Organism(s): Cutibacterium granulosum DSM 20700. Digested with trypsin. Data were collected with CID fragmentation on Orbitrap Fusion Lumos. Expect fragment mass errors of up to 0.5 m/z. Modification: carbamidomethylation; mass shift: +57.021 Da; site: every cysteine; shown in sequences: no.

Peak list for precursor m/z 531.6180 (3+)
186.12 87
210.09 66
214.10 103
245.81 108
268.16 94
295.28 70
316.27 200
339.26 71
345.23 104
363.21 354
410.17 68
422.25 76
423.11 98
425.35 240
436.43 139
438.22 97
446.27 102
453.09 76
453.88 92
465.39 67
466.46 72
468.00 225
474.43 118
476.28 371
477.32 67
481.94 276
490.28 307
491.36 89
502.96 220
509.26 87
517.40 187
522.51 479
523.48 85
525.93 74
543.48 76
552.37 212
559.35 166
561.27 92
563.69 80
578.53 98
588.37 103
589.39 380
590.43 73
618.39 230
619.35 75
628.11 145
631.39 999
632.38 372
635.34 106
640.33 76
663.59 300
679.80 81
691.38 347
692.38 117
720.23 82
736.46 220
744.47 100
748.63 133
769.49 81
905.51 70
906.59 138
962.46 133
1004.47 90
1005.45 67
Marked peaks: y(5) at 631.39; y(5)^2+ at 316.27; y(6) at 744.47; y(7)^2+ at 453.09; y(10)^2+ at 578.53; y(11)^2+ at 628.11; y(12)^2+ at 663.59; y(13)^2+ at 720.23; y(14)^2+ at 748.63; b(3) at 268.16; b(4) at 339.26; b(5) at 438.22; b(7) at 552.37; b(8)^2+ at 345.23; b(9)^2+ at 425.35; b(10) at 962.46; b(10)^2+ at 481.94; precursor-H2O^3+ at 525.93; y(5) isotope at 632.38
Candidate: PGIAVGGHCIPVYPR (almost certain)
Molecular formula: C72H113N21O18S | Explained intensity: 37% | Bond coverage: 9 of 14 | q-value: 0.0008 | Organism: Cutibacterium granulosum | Neutral mass: 1591.832 Da | Residues the ladder does not order: P11-R15